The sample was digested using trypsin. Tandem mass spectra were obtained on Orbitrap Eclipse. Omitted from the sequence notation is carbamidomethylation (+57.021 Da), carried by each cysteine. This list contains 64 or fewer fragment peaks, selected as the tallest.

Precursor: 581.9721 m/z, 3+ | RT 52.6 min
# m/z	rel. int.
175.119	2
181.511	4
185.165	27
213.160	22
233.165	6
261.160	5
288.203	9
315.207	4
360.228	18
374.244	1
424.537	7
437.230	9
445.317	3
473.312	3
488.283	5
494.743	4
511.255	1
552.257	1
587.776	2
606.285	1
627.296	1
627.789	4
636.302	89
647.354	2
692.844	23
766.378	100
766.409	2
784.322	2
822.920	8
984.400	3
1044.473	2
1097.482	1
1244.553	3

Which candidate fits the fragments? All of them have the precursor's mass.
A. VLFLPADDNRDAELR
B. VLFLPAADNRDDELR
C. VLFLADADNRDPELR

A

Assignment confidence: confident, 99%
Assignments: 175.119 y1 +R | 288.203 y2 +L | 488.283 y4 +AE | 437.230 y7²⁺ +NRD | 494.743 y8²⁺ +D | 552.257 y9²⁺ +D | 587.776 y10²⁺ +A | 636.302 y11²⁺ +P | 692.844 y12²⁺ +L | 766.378 y13²⁺ +F | 511.255 y13³⁺ | 822.920 y14²⁺ +L | 213.160 b2 +VL | 360.228 b3 +F | 473.312 b4 +L | 627.296 y11-H2O²⁺ | 627.789 y11-NH3²⁺ | 185.165 a2 | 445.317 a4 | 233.165 internal-LF-CO | 261.160 internal-LF | 374.244 internal-LFL